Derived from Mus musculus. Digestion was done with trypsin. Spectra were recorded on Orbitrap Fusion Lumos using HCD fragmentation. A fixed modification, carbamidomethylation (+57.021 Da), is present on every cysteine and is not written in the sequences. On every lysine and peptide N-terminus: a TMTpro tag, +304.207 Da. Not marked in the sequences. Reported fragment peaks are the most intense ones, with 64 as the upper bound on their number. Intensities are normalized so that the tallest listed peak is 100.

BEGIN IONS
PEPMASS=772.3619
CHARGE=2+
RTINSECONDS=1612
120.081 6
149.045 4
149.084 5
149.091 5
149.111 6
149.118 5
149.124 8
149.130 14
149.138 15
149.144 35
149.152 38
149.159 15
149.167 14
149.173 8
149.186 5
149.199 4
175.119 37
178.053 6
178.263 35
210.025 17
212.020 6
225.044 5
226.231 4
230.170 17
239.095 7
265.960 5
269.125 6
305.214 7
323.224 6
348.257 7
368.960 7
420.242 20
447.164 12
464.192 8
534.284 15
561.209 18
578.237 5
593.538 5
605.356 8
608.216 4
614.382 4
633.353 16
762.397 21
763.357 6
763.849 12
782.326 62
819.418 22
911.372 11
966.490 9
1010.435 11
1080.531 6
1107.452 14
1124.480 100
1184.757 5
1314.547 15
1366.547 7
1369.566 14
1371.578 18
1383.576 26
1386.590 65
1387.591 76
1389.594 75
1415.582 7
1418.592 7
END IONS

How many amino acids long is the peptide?
Peptide length = 10 residues.

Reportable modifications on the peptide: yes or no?
Negative.

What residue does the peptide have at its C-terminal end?
Residue: arginine (R).

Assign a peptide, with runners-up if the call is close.
DNVEGFNCER (99%)

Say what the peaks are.
120.081 [F immonium], 175.119 [y1], 305.214 [cleaved tag], 420.242 [b1], 447.164 [y3-NH3], 464.192 [y3], 534.284 [b2], 561.209 [y4-NH3], 578.237 [y4], 605.356 [a3], 633.353 [b3], 762.397 [b4], 763.357 [parent-H2O^2], 763.849 [parent-NH3^2], 782.326 [y6], 819.418 [b5], 911.372 [y7], 966.490 [b6], 1010.435 [y8], 1080.531 [b7], 1107.452 [y9-NH3], 1124.480 [y9]

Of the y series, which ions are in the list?
y1, y3, y4, y6, y7, y8 and y9.

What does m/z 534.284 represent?
That peak, m/z 534.284, is b2: the first 2 residues (DN), charge 1+.

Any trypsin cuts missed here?
No, none.